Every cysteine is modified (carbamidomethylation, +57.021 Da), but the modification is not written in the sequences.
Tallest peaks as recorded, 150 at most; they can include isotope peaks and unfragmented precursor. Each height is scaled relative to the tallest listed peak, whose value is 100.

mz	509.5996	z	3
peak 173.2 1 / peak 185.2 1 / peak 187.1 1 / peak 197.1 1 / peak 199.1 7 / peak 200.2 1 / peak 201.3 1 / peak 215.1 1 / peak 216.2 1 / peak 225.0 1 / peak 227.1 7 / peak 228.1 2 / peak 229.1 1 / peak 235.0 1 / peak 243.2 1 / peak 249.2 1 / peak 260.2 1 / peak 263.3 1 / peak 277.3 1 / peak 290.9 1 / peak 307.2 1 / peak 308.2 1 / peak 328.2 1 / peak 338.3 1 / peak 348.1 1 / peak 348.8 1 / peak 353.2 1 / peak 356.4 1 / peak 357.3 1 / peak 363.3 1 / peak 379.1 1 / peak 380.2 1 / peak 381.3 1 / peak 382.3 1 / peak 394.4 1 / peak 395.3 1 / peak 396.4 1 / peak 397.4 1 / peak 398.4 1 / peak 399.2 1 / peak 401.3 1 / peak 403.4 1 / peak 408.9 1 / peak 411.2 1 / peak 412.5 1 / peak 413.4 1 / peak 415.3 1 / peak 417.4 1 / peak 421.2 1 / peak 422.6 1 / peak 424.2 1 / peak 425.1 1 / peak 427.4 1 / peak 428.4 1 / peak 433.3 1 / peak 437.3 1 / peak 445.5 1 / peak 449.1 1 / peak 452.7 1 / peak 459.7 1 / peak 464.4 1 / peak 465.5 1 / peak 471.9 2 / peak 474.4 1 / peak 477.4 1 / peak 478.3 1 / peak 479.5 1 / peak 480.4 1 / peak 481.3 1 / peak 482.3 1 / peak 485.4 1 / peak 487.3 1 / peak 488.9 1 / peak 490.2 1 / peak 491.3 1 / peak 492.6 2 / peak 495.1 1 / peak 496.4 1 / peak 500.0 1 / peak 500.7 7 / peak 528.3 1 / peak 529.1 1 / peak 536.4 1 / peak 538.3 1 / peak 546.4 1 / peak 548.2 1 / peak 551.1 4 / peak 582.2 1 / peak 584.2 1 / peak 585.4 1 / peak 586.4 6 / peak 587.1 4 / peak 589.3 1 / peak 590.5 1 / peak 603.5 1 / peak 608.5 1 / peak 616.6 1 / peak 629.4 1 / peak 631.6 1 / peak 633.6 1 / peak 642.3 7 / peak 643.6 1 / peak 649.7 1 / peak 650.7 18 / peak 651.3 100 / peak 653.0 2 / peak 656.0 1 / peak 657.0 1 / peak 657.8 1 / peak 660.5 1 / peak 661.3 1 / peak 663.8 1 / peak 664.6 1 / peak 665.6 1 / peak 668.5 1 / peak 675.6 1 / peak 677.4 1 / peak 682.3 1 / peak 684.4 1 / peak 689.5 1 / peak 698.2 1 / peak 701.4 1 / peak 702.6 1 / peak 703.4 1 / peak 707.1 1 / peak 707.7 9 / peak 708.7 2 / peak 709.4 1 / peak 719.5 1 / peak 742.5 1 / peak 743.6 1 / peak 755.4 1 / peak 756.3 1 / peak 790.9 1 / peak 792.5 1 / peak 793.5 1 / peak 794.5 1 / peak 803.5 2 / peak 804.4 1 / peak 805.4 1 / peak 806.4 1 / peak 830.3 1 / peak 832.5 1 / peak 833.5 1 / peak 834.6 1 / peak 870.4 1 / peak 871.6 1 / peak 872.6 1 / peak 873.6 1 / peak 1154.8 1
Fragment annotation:
y11 2+ 651.3
y12 2+ 707.7
a2 199.1
b2 227.1
y10 2+ 586.4
y9 2+ 551.1
y12 3+ 471.9
Proposed peptide: IIEAFEESHPNIK
Confidence in the match: 90%
Modifications: none | Calculated mass: 1525.7777 Da | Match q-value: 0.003 | From protein: Multiple sugar transport system substrate-binding protein (HNR31_001587, A0A7V9Z6D5) | Position in protein: 63-75 | Measured neutral mass: 1525.777 Da | Order not fixed by the main ion series: F5-K13

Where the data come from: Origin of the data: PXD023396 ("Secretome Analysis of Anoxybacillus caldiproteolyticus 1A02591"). The sample comes from Thermaerobacillus caldiproteolyticus. The sample: strain: 1A02591; material: culture supernatant (secretome); medium: casein medium (0.3% casein, 0.2% yeast extract, artificial seawater, pH 7.5); time: 12 h growth at 55°C; extract: TCA/acetone precipitated proteins, trypsin digest; genome: JAEILW000000000. Digestion was done with trypsin. The spectra come from LTQ Orbitrap Elite, and fragmentation was by CID. Expect fragment mass errors of up to 0.5 m/z.